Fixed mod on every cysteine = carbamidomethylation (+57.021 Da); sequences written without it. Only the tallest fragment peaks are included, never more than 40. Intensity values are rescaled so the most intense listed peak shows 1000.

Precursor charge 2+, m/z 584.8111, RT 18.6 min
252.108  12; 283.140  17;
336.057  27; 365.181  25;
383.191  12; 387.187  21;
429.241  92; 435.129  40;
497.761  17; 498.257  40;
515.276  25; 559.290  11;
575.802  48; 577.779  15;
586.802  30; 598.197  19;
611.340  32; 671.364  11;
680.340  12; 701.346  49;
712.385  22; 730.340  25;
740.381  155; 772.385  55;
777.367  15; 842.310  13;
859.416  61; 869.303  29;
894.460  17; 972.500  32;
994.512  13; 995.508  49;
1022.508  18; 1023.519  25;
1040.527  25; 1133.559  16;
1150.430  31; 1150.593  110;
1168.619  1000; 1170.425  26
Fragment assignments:
ion	m/z
y4	429.241
y6	671.364
b4	498.257
b5	611.340
b6	740.381
b8	894.460
b9	1022.508
y9-H2O	994.512
y9-NH3	995.508
y9-H2O^2+	497.761
a6	712.385
prec-H2O^2+	575.802
prec	1168.619
internal-PGQ	283.140
First choice: RGFHLEPGQK - firm
Chemical formula: C52H81N17O14
Calculated monoisotopic mass: 1167.6149 Da
Share of listed intensity explained: 67%
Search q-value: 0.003
Species: Caulobacter vibrioides
Neutral mass: 1167.608 Da

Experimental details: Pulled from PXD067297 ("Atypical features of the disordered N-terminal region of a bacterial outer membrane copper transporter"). Sample organism: Caulobacter vibrioides NA1000. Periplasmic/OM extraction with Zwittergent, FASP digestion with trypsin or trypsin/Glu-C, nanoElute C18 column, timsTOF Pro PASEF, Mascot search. The enzyme used for digestion was trypsin. Spectra from timsTOF Pro.